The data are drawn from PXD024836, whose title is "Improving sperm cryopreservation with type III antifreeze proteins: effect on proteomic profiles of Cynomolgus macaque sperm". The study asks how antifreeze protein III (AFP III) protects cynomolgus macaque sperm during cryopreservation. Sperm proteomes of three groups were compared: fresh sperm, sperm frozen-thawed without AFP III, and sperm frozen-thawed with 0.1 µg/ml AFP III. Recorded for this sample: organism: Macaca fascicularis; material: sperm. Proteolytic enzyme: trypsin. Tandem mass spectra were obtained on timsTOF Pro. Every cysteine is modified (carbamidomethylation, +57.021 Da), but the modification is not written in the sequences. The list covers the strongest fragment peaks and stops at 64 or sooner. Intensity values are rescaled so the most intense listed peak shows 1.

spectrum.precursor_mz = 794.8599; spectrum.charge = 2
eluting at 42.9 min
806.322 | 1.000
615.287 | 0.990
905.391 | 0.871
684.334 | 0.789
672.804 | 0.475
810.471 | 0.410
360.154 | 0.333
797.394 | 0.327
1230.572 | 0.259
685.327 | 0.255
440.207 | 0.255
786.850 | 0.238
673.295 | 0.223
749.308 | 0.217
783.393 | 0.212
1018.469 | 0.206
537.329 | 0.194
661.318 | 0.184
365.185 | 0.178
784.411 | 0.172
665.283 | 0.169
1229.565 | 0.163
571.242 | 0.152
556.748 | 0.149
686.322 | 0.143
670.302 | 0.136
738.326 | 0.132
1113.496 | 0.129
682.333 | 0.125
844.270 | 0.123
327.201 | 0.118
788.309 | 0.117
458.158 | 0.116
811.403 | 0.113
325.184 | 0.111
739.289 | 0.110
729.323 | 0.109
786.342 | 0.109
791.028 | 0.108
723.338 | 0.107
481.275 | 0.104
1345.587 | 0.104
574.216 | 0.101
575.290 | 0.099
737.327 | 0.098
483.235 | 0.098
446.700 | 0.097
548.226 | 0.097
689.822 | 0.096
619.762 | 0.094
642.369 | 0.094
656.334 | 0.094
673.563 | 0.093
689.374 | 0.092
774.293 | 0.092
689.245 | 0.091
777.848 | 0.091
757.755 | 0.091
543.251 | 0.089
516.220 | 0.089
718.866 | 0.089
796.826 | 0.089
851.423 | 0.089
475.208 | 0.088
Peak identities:
325.184: int(PNI)
327.201: int(NIV)
360.154: b3
440.207: int(DPNI)
481.275: int(PNIVG)
543.251: a5
571.242: b5
615.287: y11++
656.334: a6
670.302: b12-NH3++
672.804: y12++
684.334: b6
729.323: y13-H2O++
738.326: y13++
749.308: y6
783.393: b7
786.342: parent-NH3++
788.309: y7-H2O
806.322: y7
905.391: y8
1018.469: y9
1229.565: y11
Candidate: IMDPNIVGSEHYDV
Estimated confidence: almost certain, 99%
Alternative assignments: none
PTMs: none | Formula: C69H105N17O24S | Calculated monoisotopic mass: 1587.7239 Da | Bonds covered: 7 of 13 | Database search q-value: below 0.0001